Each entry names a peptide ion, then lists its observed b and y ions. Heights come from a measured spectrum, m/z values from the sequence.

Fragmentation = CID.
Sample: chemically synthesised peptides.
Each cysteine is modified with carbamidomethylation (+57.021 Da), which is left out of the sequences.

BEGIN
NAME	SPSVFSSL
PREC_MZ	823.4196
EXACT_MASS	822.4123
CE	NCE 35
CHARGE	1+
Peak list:
272.124  37 = b3
306.166  61 = y3
371.193  335 = b4
453.234  273 = y4
518.261  1000 = b5
552.303  228 = y5
605.293  575 = b6
639.335  227 = y6
692.325  529 = b7
736.388  60 = y7
END

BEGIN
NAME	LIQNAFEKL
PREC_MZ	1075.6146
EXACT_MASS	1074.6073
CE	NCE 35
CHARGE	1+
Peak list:
355.234  41 = b3
389.239  31 = y3
469.277  96 = b4
536.308  284 = y4
540.314  926 = b5
607.345  260 = y5
687.382  536 = b6
721.388  359 = y6
816.425  1000 = b7
849.446  502 = y7
944.520  403 = b8
962.531  588 = y8
END

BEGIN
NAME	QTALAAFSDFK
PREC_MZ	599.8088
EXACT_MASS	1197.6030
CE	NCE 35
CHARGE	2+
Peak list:
230.114  63 = b2
294.181  151 = y2
301.151  29 = b3
322.158  4 = y5^2+
409.208  89 = y3
414.235  61 = b4
449.737  61 = y8^2+
485.256  216 = y9^2+
485.272  216 = b5
496.240  427 = y4
556.309  53 = b6
643.309  653 = y5
703.377  24 = b7
714.346  1000 = y6
785.383  814 = y7
790.409  25 = b8
898.467  198 = y8
905.436  59 = b9
969.504  218 = y9
1052.505  31 = b10
1070.552  8 = y10
END

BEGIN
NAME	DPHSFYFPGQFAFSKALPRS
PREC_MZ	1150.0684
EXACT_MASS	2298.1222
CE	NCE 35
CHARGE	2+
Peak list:
350.146  1 = b3
359.204  13 = y3
437.178  1 = b4
472.288  10 = y4
543.325  12 = y5
562.317  1 = y10^2+
584.246  3 = b5
626.346  1 = y11^2+
662.293  1 = b11^2+
671.420  7 = y6
703.383  4 = y13^2+
747.310  10 = b6
758.452  12 = y7
771.346  1 = b13^2+
776.917  5 = y14^2+
858.449  4 = y15^2+
894.378  30 = b7
905.520  12 = y8
914.428  2 = b16^2+
931.983  12 = y16^2+
975.499  65 = y17^2+
976.557  14 = y9
991.431  7 = b8
1044.029  359 = y18^2+
1092.555  1000 = y19^2+
1097.547  17 = b19^2+
1123.626  18 = y10
1176.511  3 = b10
1251.684  6 = y11
1308.706  9 = y12
1323.579  3 = b11
1394.616  4 = b12
1405.759  159 = y13
1541.685  4 = b13
1552.827  53 = y14
1628.717  2 = b14
1715.890  26 = y15
1756.812  2 = b15
1827.849  2 = b16
1862.959  11 = y16
1940.933  10 = b17
1949.991  19 = y17
END

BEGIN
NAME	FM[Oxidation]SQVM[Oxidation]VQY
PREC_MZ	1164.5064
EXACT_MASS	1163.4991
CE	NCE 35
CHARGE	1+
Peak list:
382.143  11 = b3
409.208  25 = y3
510.202  64 = b4
556.244  120 = y4
609.270  178 = b5
655.312  88 = y5
756.305  316 = b6
783.371  36 = y6
855.374  926 = b7
870.403  159 = y7
983.432  1000 = b8
1017.438  8 = y8
END

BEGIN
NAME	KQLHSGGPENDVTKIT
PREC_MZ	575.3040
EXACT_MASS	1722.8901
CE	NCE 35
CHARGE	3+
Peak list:
181.126  3 = y3^2+
231.650  16 = y4^2+
233.150  64 = y2
254.156  16 = b4^2+
257.161  12 = b2
281.184  5 = y5^2+
297.672  18 = b5^2+
326.182  16 = b6^2+
354.693  25 = b7^2+
361.245  45 = y3
370.245  40 = b3
395.719  13 = y7^2+
403.219  34 = b8^2+
460.240  13 = y8^2+
462.292  126 = y4
507.304  203 = b4
508.767  164 = y9^2+
524.762  149 = b10^2+
537.277  47 = y10^2+
561.361  148 = y5
565.788  74 = y11^2+
582.276  91 = b11^2+
594.336  37 = b5
609.304  88 = y12^2+
631.810  189 = b12^2+
651.357  50 = b6
676.388  107 = y6
677.833  90 = y13^2+
682.334  291 = b13^2+
708.379  88 = b7
734.376  239 = y14^2+
746.381  1000 = b14^2+
790.430  214 = y7
798.405  618 = y15^2+
802.923  613 = b15^2+
805.432  12 = b8
919.473  16 = y8
934.474  43 = b9
1016.526  10 = y9
1048.517  4 = b10
1073.547  7 = y10
1130.569  11 = y11
1163.544  6 = b11
1217.601  14 = y12
1262.612  21 = b12
1354.660  1 = y13
1363.660  6 = b13
END

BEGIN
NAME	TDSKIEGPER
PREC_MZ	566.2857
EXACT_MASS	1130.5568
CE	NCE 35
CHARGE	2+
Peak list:
175.119  39 = y1
217.082  27 = b2
273.150  1 = b5^2+
294.143  3 = y5^2+
304.114  21 = b3
304.162  21 = y2
366.182  7 = b7^2+
401.214  37 = y3
414.709  99 = b8^2+
414.732  99 = y7^2+
432.209  45 = b4
458.236  1000 = y4
458.248  1000 = y8^2+
479.230  9 = b9^2+
515.762  73 = y9^2+
545.293  166 = b5
587.278  283 = y5
674.336  115 = b6
700.362  382 = y6
731.357  12 = b7
828.410  33 = b8
828.457  33 = y7
915.489  35 = y8
957.452  48 = b9
1030.516  1 = y9
END

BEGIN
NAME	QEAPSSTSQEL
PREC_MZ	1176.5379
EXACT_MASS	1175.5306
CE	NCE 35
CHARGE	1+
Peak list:
329.146  1 = b3
389.203  10 = y3
426.198  9 = b4
476.235  12 = y4
513.230  8 = b5
577.283  29 = y5
600.262  9 = b6
664.315  47 = y6
701.310  34 = b7
751.347  15 = y7
788.342  74 = b8
848.400  1000 = y8
916.401  77 = b9
919.437  419 = y9
1045.443  173 = b10
1048.479  7 = y10
END

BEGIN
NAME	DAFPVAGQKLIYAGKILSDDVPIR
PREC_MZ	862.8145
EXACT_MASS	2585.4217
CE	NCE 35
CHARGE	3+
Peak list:
288.203  5 = y2
300.179  1 = y5^2+
334.140  18 = b3
385.256  82 = y3
401.209  1 = y7^2+
431.193  14 = b4
484.324  355 = y4
514.282  10 = b10^2+
514.293  10 = y9^2+
530.261  13 = b5
570.824  11 = b11^2+
578.340  23 = y10^2+
599.351  119 = y5
601.298  37 = b6
606.851  30 = y11^2+
642.370  19 = y12^2+
658.320  6 = b7
687.874  33 = b13^2+
714.378  74 = y6
716.385  13 = b14^2+
723.901  39 = y13^2+
780.433  31 = b15^2+
780.443  31 = y14^2+
786.378  16 = b8
801.410  482 = y7
836.975  188 = b16^2+
836.985  188 = y15^2+
893.517  50 = b17^2+
901.033  35 = y16^2+
914.473  313 = b9
914.494  313 = y8
937.033  12 = b18^2+
965.062  16 = y17^2+
993.573  217 = y18^2+
994.546  198 = b19^2+
1027.557  251 = b10
1027.578  251 = y9
1029.091  238 = y19^2+
1052.060  401 = b20^2+
1078.625  96 = y20^2+
1101.594  50 = b21^2+
1127.152  1000 = y21^2+
1140.641  66 = b11
1155.673  16 = y10
1206.662  8 = b23^2+
1212.695  53 = y11
1283.732  21 = y12
1303.704  31 = b12
1374.742  34 = b13
1431.763  21 = b14
1446.795  23 = y13
1559.858  14 = b15
1559.879  14 = y14
1672.942  9 = b16
1672.963  9 = y15
1801.058  1 = y16
1873.058  1 = b18
1986.138  1 = y18
END

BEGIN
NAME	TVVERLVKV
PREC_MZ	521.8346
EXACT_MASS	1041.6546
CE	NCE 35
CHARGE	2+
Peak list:
201.123  190 = b2
246.181  247 = y2
293.171  3 = b5^2+
300.192  34 = b3
345.250  39 = y3
349.713  11 = b6^2+
372.242  17 = y6^2+
399.248  18 = b7^2+
421.777  425 = y7^2+
429.234  25 = b4
458.334  20 = y4
463.295  80 = b8^2+
471.311  36 = y8^2+
585.336  41 = b5
614.435  103 = y5
698.420  112 = b6
743.477  148 = y6
797.488  1000 = b7
842.546  521 = y7
925.583  39 = b8
941.614  2 = y8
END

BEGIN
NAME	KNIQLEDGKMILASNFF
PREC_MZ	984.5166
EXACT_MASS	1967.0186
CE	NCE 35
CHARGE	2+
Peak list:
313.155  52 = y2
356.229  48 = b3
427.198  31 = y3
484.288  40 = b4
514.230  42 = y4
564.299  18 = y10^2+
579.303  28 = b10^2+
585.267  59 = y5
597.372  116 = b5
635.845  40 = b11^2+
686.334  9 = y12^2+
692.387  58 = b12^2+
698.351  140 = y6
726.414  183 = b6
727.905  82 = b13^2+
771.421  118 = b14^2+
811.435  97 = y7
828.443  326 = b15^2+
841.441  511 = b7
863.448  10 = y15^2+
898.463  48 = b8
901.977  1000 = b16^2+
920.469  53 = y16^2+
942.475  68 = y8
1026.558  149 = b9
1070.570  8 = y9
1127.592  440 = y10
1157.598  104 = b10
1242.619  178 = y11
1270.682  501 = b11
1371.661  111 = y12
1383.766  431 = b12
1454.804  329 = b13
1484.745  73 = y13
1541.836  84 = b14
1612.804  37 = y14
1655.879  5 = b15
1725.888  38 = y15
1839.931  31 = y16
END

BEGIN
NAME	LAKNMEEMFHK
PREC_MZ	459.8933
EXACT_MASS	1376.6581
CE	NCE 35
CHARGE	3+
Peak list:
147.113  20 = y1
157.115  70 = b3^2+
185.128  78 = b2
214.137  2 = b4^2+
216.124  4 = y3^2+
279.657  9 = b5^2+
281.644  56 = y4^2+
284.172  42 = y2
313.223  17 = b3
344.178  74 = b6^2+
346.165  80 = y5^2+
408.700  76 = b7^2+
410.687  19 = y6^2+
427.266  28 = b4
431.240  129 = y3
474.220  13 = b8^2+
476.207  17 = y7^2+
533.228  83 = y8^2+
558.307  48 = b5
562.281  152 = y4
597.276  890 = y9^2+
616.284  113 = b10^2+
632.794  1000 = y10^2+
687.349  71 = b6
691.323  223 = y5
816.392  58 = b7
820.366  30 = y6
947.432  9 = b8
951.406  9 = y7
1065.449  32 = y8
1094.501  10 = b9
END

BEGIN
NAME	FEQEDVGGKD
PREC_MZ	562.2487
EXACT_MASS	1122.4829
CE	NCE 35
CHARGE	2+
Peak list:
238.129  1 = y5^2+
262.140  50 = y2
277.118  472 = b2
295.643  1 = y6^2+
319.161  86 = y3
360.164  4 = y7^2+
376.183  498 = y4
405.177  138 = b3
424.193  203 = y8^2+
475.251  292 = y5
488.715  37 = y9^2+
495.730  80 = b9^2+
534.219  113 = b4
590.278  229 = y6
649.246  201 = b5
719.321  384 = y7
748.315  356 = b6
805.336  96 = b7
847.379  1000 = y8
862.358  142 = b8
976.422  73 = y9
990.453  30 = b9
END